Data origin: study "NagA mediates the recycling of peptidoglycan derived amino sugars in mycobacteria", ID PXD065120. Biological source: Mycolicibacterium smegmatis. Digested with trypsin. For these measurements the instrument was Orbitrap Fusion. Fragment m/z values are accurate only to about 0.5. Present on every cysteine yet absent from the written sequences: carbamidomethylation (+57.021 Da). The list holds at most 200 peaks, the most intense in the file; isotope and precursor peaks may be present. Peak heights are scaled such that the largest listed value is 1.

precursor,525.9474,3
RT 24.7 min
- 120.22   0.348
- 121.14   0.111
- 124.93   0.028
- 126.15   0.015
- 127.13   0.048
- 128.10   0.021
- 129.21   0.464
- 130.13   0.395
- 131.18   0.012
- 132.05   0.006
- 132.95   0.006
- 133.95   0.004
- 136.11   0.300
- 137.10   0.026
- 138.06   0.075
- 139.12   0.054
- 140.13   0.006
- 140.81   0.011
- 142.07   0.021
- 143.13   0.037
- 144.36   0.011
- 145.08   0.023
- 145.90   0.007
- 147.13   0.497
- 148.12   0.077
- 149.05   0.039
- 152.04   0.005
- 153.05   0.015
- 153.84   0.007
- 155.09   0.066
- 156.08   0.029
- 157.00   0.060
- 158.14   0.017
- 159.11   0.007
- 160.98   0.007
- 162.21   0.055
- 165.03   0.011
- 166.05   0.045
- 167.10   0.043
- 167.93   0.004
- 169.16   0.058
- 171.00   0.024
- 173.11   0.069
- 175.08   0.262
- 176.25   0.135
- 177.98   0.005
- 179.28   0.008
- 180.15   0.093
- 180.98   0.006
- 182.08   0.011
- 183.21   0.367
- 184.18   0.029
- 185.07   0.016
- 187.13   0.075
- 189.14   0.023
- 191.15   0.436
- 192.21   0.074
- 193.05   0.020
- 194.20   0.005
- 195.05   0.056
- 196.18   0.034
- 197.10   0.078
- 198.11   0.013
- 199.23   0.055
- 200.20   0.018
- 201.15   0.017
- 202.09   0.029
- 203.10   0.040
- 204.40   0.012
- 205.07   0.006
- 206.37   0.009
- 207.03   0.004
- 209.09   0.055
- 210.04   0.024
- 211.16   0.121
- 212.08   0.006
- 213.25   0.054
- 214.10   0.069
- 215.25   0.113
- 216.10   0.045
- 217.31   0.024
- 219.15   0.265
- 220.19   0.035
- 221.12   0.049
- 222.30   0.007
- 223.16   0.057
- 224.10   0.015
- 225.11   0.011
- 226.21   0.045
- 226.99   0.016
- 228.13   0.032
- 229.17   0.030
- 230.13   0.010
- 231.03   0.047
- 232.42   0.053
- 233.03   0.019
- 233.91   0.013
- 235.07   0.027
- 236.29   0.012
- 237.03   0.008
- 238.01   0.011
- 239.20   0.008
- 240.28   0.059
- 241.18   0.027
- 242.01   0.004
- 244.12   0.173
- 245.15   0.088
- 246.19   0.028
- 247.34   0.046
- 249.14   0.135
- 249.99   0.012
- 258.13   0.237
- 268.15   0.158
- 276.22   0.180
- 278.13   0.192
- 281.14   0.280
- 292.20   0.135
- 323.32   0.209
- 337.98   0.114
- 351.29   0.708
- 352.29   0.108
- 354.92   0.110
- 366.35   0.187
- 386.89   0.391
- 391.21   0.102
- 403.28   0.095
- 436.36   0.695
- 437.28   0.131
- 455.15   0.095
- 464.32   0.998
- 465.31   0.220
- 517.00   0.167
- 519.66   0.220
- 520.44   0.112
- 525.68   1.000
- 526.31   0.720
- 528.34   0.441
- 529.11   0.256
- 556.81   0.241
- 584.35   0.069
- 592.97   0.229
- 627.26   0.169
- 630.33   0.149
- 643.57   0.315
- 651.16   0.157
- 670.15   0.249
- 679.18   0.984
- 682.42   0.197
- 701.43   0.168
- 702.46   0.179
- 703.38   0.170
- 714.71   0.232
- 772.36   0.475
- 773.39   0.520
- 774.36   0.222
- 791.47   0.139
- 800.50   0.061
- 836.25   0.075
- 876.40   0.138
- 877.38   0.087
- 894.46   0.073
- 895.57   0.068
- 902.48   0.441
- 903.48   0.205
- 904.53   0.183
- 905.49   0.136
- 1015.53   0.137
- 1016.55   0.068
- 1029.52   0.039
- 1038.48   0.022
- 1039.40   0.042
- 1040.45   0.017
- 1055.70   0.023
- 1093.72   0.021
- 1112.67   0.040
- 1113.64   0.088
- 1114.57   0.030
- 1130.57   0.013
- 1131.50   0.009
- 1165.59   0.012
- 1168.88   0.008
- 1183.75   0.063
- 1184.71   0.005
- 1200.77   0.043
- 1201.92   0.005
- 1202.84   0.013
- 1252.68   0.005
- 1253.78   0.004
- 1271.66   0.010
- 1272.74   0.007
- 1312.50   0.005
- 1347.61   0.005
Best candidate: RGHIPLGYYKDEK 99%
PTMs: none
Elemental formula: C72H110N20O20
Calculated mass: 1574.8205 Da
Precursor mass error: -0.1 ppm
Share of listed intensity explained: 29%
Bonds covered: 10 of 12
Protein: Medium/long-chain-fatty-acid--CoA/3-oxocholest-4-en-26-oate--CoA ligase (fadD19, A0R4Q2)
Position in protein: 386-398
Precursor neutral mass: 1574.820 Da
Fragment ions: y1 +K (147.13), y2 +E (276.22), y3 +D (391.21), y5 +YK (682.42), y7 +GY (902.48), y8 +L (1015.53), y9 +P (1112.67), y9++ (556.81), y11+++ +HI (455.15), b2 +RG (214.10), b3 +H (351.29), b4 +I (464.32), b5++ +P (281.14), b6++ +L (337.98), b7++ +G (366.35), b8 +Y (894.46), b11++ +YKD (651.16), y2-H2O (258.13), b2-NH3 (197.10), a3 (323.32), a1 or y1-H2O (129.21), imm(Y) (136.11), b3 isotope (352.29), b4 isotope (465.31), y7 isotope (903.48), y8 isotope (1016.55)